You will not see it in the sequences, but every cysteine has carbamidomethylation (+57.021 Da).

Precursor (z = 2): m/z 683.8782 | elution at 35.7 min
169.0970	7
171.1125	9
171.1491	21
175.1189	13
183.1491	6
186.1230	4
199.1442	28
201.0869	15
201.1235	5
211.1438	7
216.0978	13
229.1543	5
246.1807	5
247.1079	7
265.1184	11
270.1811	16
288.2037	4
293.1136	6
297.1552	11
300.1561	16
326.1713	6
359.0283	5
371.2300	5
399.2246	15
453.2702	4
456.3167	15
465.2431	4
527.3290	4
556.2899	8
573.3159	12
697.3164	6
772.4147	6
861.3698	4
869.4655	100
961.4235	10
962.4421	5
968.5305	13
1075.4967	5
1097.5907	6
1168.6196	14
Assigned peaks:
internal PA 169.0970
internal VA 171.1125
a2+ 171.1491
y1+ 175.1189
b2+ 199.1442
internal AE 201.0869
b3+ 270.1811
internal PAQ 297.1552
internal VAE 300.1561
internal EVP 326.1713
a4+ 371.2300
b4+ 399.2246
internal PAQPA 465.2431
y5-NH3+ 556.2899
y5+ 573.3159
y7+ 772.4147
y8+ 869.4655
y9+ 968.5305
y11+ 1168.6196
Match: VVAEVPAQPAVMR - high, 99%
Modifications: none; Theoretical neutral mass: 1365.7439 Da; Error: -1.5 ppm; Explained intensity: 70%; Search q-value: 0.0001; Source protein: 3-hydroxy-3-methylglutaryl coenzyme A reductase (MMYC01_203498, A0A175W7B1); Residues: 700-712; Taxon: Madurella mycetomatis; Neutral mass: 1365.742 Da; Order taken from the database: A7-Q8, P9-M12

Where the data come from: Organism of origin: Madurella mycetomatis. Experimental condition: strain: MM55; material: mycelia; treatment: iron limitation; time: 7 days; medium: iron-deplete yeast nitrogen base with glucose and glutamine, pH 6.5; extract: SDS lysate, FASP tryptic digest. Digestion enzyme: trypsin. How were the spectra acquired? On Q Exactive, using HCD.